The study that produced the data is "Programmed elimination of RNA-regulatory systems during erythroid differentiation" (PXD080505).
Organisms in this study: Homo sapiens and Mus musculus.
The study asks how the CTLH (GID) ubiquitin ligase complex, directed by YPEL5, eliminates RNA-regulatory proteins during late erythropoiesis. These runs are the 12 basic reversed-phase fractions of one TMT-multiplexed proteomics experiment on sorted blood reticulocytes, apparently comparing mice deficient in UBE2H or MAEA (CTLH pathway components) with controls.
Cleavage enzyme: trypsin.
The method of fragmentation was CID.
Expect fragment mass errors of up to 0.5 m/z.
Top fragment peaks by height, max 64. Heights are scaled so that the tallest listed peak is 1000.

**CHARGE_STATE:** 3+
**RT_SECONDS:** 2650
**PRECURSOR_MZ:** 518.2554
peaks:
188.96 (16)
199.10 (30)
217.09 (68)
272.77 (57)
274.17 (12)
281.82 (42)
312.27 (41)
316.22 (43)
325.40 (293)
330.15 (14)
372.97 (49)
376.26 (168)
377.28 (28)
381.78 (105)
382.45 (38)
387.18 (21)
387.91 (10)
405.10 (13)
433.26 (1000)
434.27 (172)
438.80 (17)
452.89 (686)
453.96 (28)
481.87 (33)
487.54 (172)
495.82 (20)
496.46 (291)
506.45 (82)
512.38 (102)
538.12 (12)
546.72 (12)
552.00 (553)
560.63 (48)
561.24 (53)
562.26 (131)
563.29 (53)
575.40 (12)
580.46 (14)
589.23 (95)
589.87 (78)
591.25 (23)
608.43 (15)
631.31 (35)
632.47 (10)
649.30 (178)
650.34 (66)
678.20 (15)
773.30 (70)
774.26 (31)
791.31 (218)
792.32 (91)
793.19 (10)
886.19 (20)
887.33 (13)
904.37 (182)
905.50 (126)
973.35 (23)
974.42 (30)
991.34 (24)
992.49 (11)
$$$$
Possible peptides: {"C[Carbamidomethyl]DEWSIISEGK[TMT6plex]": "99%"}
Modified residues: carbamidomethylation on C1 and a TMT 6/10/11-plex tag on K11
Chemical formula: C64[13C]4H106N15[15N]O23S
Theoretical neutral mass: 1551.7442 Da
Measured neutral mass: 1551.744 Da
Stretches of unproven order: C1-E3
Ion assignments: 217.09 y2(2+), 281.82 y3(2+), 325.40 y4(2+), 376.26 y1, 377.28 y1 isotope, 381.78 y5(2+), 405.10 b3, 433.26 y2, 434.27 y2 isotope, 452.89 b7(2+), 481.87 y7(2+), 496.46 b8(2+), 512.38 prec-H2O(3+), 552.00 b9-H2O(2+), 560.63 b9(2+), 562.26 y3, 563.29 y3 isotope, 589.23 b10(2+), 591.25 b4, 631.31 y4-H2O, 632.47 y4-H2O isotope, 649.30 y4, 650.34 y4 isotope, 678.20 b5, 773.30 b6-H2O, 774.26 b6-H2O isotope, 791.31 b6, 792.32 b6 isotope, 904.37 b7, 905.50 b7 isotope, 973.35 b8-H2O, 991.34 b8, 992.49 b8 isotope